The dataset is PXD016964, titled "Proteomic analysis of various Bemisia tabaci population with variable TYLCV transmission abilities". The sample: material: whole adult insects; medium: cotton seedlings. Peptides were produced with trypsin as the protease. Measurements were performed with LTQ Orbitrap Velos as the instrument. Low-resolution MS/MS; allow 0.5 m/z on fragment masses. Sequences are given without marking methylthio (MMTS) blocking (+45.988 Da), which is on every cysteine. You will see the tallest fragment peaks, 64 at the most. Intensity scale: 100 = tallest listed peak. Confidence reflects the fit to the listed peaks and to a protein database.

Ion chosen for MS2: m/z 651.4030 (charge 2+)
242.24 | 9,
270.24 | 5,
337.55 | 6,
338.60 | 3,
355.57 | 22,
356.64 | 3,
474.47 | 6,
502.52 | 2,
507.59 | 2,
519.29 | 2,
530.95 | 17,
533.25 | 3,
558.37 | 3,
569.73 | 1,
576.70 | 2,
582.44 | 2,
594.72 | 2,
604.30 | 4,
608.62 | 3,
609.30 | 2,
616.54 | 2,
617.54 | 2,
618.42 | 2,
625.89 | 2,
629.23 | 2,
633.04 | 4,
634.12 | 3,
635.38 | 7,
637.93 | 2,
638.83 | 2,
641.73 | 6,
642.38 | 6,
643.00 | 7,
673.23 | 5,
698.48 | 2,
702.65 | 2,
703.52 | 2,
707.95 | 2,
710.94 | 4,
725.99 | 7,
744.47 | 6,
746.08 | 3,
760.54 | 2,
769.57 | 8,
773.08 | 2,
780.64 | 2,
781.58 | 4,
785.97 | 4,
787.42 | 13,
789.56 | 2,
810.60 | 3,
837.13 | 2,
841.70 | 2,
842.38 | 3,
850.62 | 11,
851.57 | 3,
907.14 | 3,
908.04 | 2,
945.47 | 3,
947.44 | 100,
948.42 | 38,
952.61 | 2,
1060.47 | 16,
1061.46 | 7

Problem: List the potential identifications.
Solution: LKIPFVTNITR
Chance of being right: 0.99

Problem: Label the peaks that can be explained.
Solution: b2 = 242.24, b3 = 355.57, b3+i = 356.64, y8²⁺ = 474.47, y9²⁺ = 530.95, y5 = 604.30, parent-H2O²⁺ = 642.38, b7-H2O = 781.58, y7 = 850.62, y7+i = 851.57, y8 = 947.44, y8+i = 948.42, y9 = 1060.47, y9+i = 1061.46

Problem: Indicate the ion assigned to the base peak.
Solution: The signal at m/z 947.44 is annotated y8: the last 8 residues (PFVTNITR), charge 1+.